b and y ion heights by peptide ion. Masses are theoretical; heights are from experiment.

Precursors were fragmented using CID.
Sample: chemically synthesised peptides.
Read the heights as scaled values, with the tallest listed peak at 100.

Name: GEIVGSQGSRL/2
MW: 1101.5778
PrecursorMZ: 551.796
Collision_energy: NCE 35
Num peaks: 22
187.071 5 b(2)
288.203 8 y(2)
300.155 45 b(3)
324.177 1 y(6)++
375.235 6 y(3)
399.224 34 b(4)
402.222 5 y(8)++
432.257 29 y(4)
456.245 13 b(5)
458.764 44 y(9)++
486.249 41 b(10)++
523.285 2 y(10)++
543.277 26 b(6)
560.315 16 y(5)
647.347 31 y(6)
671.336 13 b(7)
704.369 100 y(7)
728.357 3 b(8)
803.437 51 y(8)
815.389 4 b(9)
916.521 5 y(9)
971.490 2 b(10)

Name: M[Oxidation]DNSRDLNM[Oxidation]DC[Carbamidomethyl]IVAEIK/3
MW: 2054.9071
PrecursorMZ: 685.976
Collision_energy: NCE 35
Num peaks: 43
195.123 2 y(3)++
260.197 20 y(2)
263.070 11 b(2)
280.176 7 y(5)++
336.718 1 y(6)++
368.140 9 b(6)++
377.113 11 b(3)
389.239 14 y(3)
424.682 14 b(7)++
460.277 41 y(4)
464.145 13 b(4)
474.247 29 y(8)++
481.703 22 b(8)++
547.765 35 y(9)++
555.221 54 b(9)++
559.345 70 y(5)
604.786 55 y(10)++
612.735 61 b(10)++
620.246 36 b(5)
661.328 61 y(11)++
672.429 99 y(6)
692.750 15 b(11)++
718.842 24 y(12)++
735.273 35 b(6)
749.292 28 b(12)++
796.892 36 y(13)++
798.826 67 b(13)++
832.460 53 y(7)
834.345 30 b(14)++
840.408 54 y(14)++
848.357 46 b(7)
897.430 100 y(15)++
898.866 87 b(15)++
947.487 62 y(8)
954.943 47 y(16)++
955.408 56 b(16)++
962.400 35 b(8)
1094.522 13 y(9)
1109.435 12 b(9)
1208.565 6 y(10)
1224.462 16 b(10)
1321.649 1 y(11)
1436.676 4 y(12)

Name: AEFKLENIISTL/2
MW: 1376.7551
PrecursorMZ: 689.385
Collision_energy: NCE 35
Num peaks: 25
201.087 1 b(2)
233.150 11 y(2)
320.182 23 y(3)
348.155 3 b(3)
433.266 17 y(4)
473.256 5 b(8)++
476.250 6 b(4)
515.811 4 y(9)++
529.798 20 b(9)++
546.350 10 y(5)
573.314 8 b(10)++
589.334 16 b(5)
589.345 16 y(10)++
623.838 48 b(11)++
660.393 45 y(6)
718.377 32 b(6)
789.435 5 y(7)
832.420 10 b(7)
902.519 5 y(8)
945.504 62 b(8)
1030.614 1 y(9)
1058.588 100 b(9)
1145.620 23 b(10)
1177.683 6 y(10)
1246.668 4 b(11)

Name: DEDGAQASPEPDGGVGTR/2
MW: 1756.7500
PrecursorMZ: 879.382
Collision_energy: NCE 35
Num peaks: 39
245.077 1 b(2)
276.167 1 y(2)
333.188 5 y(3)
360.104 1 b(3)
417.125 1 b(4)
432.257 1 y(4)
444.215 1 y(9)++
488.162 5 b(5)
489.278 2 y(5)
492.741 1 y(10)++
536.257 1 y(11)++
546.299 10 y(6)
616.221 7 b(6)
635.805 2 y(13)++
661.326 1 y(7)
671.323 2 y(14)++
687.258 22 b(7)
699.834 3 y(15)++
757.348 11 y(16)++
758.379 43 y(8)
774.290 31 b(8)
821.869 2 y(17)++
871.343 1 b(9)
887.422 2 y(9)
984.474 100 y(10)
1000.385 15 b(10)
1071.506 68 y(11)
1097.438 1 b(11)
1142.544 26 y(12)
1212.465 4 b(12)
1269.487 1 b(13)
1270.602 10 y(13)
1326.508 1 b(14)
1341.639 1 y(14)
1398.661 1 y(15)
1425.576 7 b(15)
1482.598 1 b(16)
1513.688 1 y(16)
1583.646 1 b(17)

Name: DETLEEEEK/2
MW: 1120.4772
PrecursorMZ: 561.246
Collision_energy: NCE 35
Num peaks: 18
245.077 37 b(2)
276.155 6 y(2)
332.145 1 y(5)++
346.124 21 b(3)
388.687 1 y(6)++
405.198 8 y(3)
439.211 7 y(7)++
459.209 11 b(4)
503.732 2 y(8)++
534.241 29 y(4)
588.251 11 b(5)
663.283 56 y(5)
717.294 5 b(6)
776.367 40 y(6)
846.336 6 b(7)
877.415 100 y(7)
975.379 8 b(8)
1006.458 1 y(8)

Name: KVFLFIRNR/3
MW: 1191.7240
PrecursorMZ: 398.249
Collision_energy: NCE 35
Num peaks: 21
175.119 1 y(1)
188.123 1 b(3)++
223.135 1 y(3)++
228.171 1 b(2)
279.677 1 y(4)++
289.162 1 y(2)
318.199 1 b(5)++
353.211 2 y(5)++
374.741 1 b(6)++
409.753 5 y(6)++
445.263 1 y(3)
452.792 1 b(7)++
483.288 88 y(7)++
488.323 1 b(4)
509.813 1 b(8)++
532.822 100 y(8)++
558.347 1 y(4)
635.392 1 b(5)
705.415 1 y(5)
748.476 1 b(6)
818.500 1 y(6)

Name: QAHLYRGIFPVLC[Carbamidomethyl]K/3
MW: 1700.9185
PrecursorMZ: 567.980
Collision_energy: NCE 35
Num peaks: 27
169.085 1 b(3)++
200.103 1 b(2)
225.627 1 b(4)++
260.152 1 y(4)++
307.143 19 y(2)
307.158 19 b(5)++
308.678 50 y(5)++
337.162 10 b(3)
382.212 36 y(6)++
413.720 6 b(7)++
420.228 11 y(3)
467.265 4 y(8)++
470.262 21 b(8)++
519.296 17 y(4)
543.796 26 b(9)++
545.315 31 y(9)++
592.322 2 b(10)++
616.349 100 y(5)
626.847 95 y(10)++
683.389 88 y(11)++
698.398 24 b(12)++
763.417 37 y(6)
787.437 13 y(13)++
826.432 3 b(7)
876.501 4 y(7)
933.523 11 y(8)
1086.584 1 b(9)

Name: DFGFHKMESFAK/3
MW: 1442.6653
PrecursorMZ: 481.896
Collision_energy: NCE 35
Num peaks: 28
147.113 1 y(1)
183.113 1 y(3)++
218.150 1 y(2)
263.103 6 b(2)
320.124 2 b(3)
356.670 1 y(6)++
365.218 1 y(3)
366.677 1 b(6)++
420.718 5 y(7)++
432.197 1 b(7)++
452.250 3 y(4)
467.193 1 b(4)
489.247 4 y(8)++
496.718 1 b(8)++
562.781 4 y(9)++
581.293 3 y(5)
591.292 100 y(10)++
604.251 2 b(5)
613.769 1 b(10)++
649.287 3 b(11)++
664.826 2 y(11)++
712.333 5 y(6)
732.346 1 b(6)
840.428 1 y(7)
863.387 1 b(7)
977.487 1 y(8)
992.429 1 b(8)
1124.556 1 y(9)

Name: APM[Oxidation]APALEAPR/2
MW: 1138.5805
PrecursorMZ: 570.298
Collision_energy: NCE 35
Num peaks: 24
169.097 1 b(2)
175.119 1 y(1)
272.172 3 y(2)
293.171 1 y(5)++
316.133 9 b(3)
343.209 11 y(3)
377.216 8 y(7)++
387.170 28 b(4)
412.735 1 y(8)++
472.251 7 y(4)
484.222 1 b(5)
486.253 13 y(9)++
534.779 80 y(10)++
555.260 2 b(6)
585.336 5 y(5)
656.373 4 y(6)
668.344 3 b(7)
753.425 100 y(7)
797.386 8 b(8)
824.462 35 y(8)
868.423 3 b(9)
965.476 1 b(10)
971.498 16 y(9)
1068.551 1 y(10)

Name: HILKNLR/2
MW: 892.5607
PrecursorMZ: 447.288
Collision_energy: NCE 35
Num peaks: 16
175.119 8 y(1)
246.668 1 b(4)++
251.150 39 b(2)
265.674 2 y(4)++
288.203 2 y(2)
322.216 1 y(5)++
360.232 1 b(6)++
364.234 4 b(3)
378.758 15 y(6)++
402.246 8 y(3)
492.329 2 b(4)
530.341 20 y(4)
606.372 1 b(5)
643.425 100 y(5)
719.456 5 b(6)
756.509 14 y(6)

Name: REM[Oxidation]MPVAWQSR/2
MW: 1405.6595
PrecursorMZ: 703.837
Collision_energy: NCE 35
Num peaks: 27
262.151 8 y(2)
286.151 17 b(2)
324.167 1 y(5)++
331.143 2 b(5)++
380.678 4 b(6)++
390.210 8 y(3)
416.196 5 b(7)++
422.227 10 y(7)++
433.186 11 b(3)
509.236 13 b(8)++
561.265 5 y(9)++
564.227 33 b(4)
573.265 16 b(9)++
576.289 17 y(4)
616.781 15 b(10)++
647.326 31 y(5)
661.280 19 b(5)
746.394 7 y(6)
760.348 47 b(6)
831.385 100 b(7)
843.447 80 y(7)
974.488 32 y(8)
1017.464 46 b(8)
1121.523 24 y(9)
1145.523 40 b(9)
1232.555 46 b(10)
1250.566 35 y(10)

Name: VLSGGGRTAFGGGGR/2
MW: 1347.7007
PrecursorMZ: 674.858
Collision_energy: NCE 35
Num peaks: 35
213.160 13 b(2)
232.140 3 y(2)
289.162 8 y(3)
300.192 13 b(3)
311.159 9 y(7)++
314.182 4 b(7)++
346.183 14 y(4)
357.213 5 b(4)
361.683 4 y(8)++
400.225 8 b(9)++
403.205 45 y(5)
414.235 3 b(5)
468.244 8 y(10)++
471.256 4 b(6)
502.270 9 b(11)++
525.265 11 y(12)++
550.273 45 y(6)
559.291 17 b(13)++
568.781 40 y(13)++
621.310 86 y(7)
627.357 51 b(7)
722.358 100 y(8)
728.405 11 b(8)
799.442 21 b(9)
878.459 5 y(9)
935.481 3 y(10)
946.510 33 b(10)
992.502 3 y(11)
1003.532 16 b(11)
1049.524 7 y(12)
1060.553 9 b(12)
1117.575 9 b(13)
1136.556 5 y(13)
1174.596 34 b(14)
1249.640 1 y(14)